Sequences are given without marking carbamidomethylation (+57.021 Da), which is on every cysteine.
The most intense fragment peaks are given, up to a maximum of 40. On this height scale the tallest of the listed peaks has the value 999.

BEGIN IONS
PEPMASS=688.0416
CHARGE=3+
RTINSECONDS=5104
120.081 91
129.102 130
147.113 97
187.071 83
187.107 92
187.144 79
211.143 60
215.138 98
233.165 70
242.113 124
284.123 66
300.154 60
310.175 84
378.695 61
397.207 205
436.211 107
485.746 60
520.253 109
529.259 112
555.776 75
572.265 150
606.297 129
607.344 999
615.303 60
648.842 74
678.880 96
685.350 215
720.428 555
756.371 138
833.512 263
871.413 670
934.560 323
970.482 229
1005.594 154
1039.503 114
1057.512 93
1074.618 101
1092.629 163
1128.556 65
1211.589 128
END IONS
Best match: KADEQLADVSATLLPLSYK, 0.99
Chemical formula: C92H152N22O31; Monoisotopic mass: 2061.0994 Da; Cleavages seen: 13 of 18; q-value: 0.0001; Species: Marchantia polymorpha; Observed mass: 2061.103 Da; Residues whose order the peaks leave open: K1-Q5, P15-L16
Matched peaks: [(129.102, "y1-18"), (147.113, "y1"), (187.071, "int AD"), (187.107, "int VS"), (187.144, "int TL-28"), (211.143, "int LP"), (215.138, "int TL"), (300.154, "int LAD"), (310.175, "y2"), (378.695, "b7^2+"), (397.207, "y3"), (436.211, "b8^2+"), (485.746, "b9^2+"), (520.253, "b10-18^2+"), (529.259, "b10^2+"), (555.776, "b11-18^2+"), (572.265, "b5"), (606.297, "b12-18^2+"), (607.344, "y5"), (615.303, "b12^2+"), (685.350, "b6"), (720.428, "y6"), (833.512, "y7"), (871.413, "b8"), (934.560, "y8"), (970.482, "b9"), (1005.594, "y9"), (1039.503, "b10-18"), (1057.512, "b10"), (1074.618, "y10-18"), (1092.629, "y10"), (1128.556, "b11"), (1211.589, "b12-18")]

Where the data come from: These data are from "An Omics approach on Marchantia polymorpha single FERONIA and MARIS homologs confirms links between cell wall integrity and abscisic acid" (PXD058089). Taxon: Marchantia polymorpha. Sample details: run type: fraction series; material: thallus with rhizoids; pooled conditions: Tak-1, Tak-2, Mpfer-1, Mpmri-1; extract: strong cation exchange fractionation; fraction: SCX fraction 6. Cleaved with trypsin. The measurements used Q Exactive Plus as the mass spectrometer and HCD for fragmentation.